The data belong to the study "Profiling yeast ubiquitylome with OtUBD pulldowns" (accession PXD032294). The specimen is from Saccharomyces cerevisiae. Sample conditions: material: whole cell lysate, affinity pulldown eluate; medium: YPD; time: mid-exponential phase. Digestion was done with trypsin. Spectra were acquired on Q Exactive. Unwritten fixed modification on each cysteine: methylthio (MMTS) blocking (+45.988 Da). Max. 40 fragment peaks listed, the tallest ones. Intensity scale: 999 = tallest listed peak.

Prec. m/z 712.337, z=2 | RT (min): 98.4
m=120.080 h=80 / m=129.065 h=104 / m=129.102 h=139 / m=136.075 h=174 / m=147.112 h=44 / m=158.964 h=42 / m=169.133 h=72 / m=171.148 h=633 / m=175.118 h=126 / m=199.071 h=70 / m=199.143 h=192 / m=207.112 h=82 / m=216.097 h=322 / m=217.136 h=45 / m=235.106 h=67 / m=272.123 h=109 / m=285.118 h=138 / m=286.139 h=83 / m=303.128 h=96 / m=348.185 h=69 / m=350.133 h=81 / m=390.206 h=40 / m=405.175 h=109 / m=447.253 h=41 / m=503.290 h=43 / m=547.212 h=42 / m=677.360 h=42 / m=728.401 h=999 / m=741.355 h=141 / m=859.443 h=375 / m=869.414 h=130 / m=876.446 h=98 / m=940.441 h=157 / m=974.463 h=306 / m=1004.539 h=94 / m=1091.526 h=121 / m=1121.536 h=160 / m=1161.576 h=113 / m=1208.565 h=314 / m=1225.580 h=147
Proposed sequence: TNSFDMPQLNTR [very strong, 99%]
Chemical formula: C59H94N18O21S; Monoisotopic mass: 1422.6562 Da; Intensity explained: 54%; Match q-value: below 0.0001; Source protein: Protein PAL1 (PAL1, Q05518); Observed mass: 1422.659 Da; Order not shown by the fragments: T1-N2, P7-Q8, N10-T11
Fragment matches: {"immonium F": 120.080, "y1": 175.118, "b2-NH3": 199.071, "int SF-CO": 207.112, "b2": 216.097, "int SF": 235.106, "b3-H2O": 285.118, "b3": 303.128, "int SFD": 350.133, "y3": 390.206, "y4": 503.290, "b5-H2O": 547.212, "y6": 728.401, "y7": 859.443, "y8": 974.463, "y9": 1121.536, "y10": 1208.565}